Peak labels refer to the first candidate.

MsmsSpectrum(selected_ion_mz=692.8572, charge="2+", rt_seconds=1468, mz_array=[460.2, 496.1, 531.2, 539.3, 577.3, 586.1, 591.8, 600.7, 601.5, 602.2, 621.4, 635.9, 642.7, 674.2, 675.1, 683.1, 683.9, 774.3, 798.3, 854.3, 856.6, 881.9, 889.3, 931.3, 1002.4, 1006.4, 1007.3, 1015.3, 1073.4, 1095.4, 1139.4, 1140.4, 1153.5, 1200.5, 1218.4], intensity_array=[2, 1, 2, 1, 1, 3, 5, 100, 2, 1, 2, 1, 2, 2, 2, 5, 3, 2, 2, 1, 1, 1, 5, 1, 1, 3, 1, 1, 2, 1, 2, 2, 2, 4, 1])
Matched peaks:
y8: 889.3
y11 +PTI: 1200.5
y11++: 600.7
y11-H2O++: 591.8
Hits: {"AIPTIDNEAGLDR": "99%"}
Precursor error: +0.3 ppm
Explained intensity: 68%
Bond coverage: 2 of 12
Protein match: Salactin (VNG_0153C, Q9HSN1)
Residues: 121-133
Protein's organism: Halobacterium salinarum
Neutral mass: 1383.700 Da

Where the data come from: Organisms in this study: Halobacterium salinarum and Homo sapiens. Sample conditions: strain: NRC-1; material: gas vesicle-depleted cell lysate; medium: complex Halobacterium medium with trace metals (CM+). The digest was prepared with trypsin. Fragmentation: CID; instrument: LTQ Orbitrap. Fragment m/z values are accurate only to about 0.5.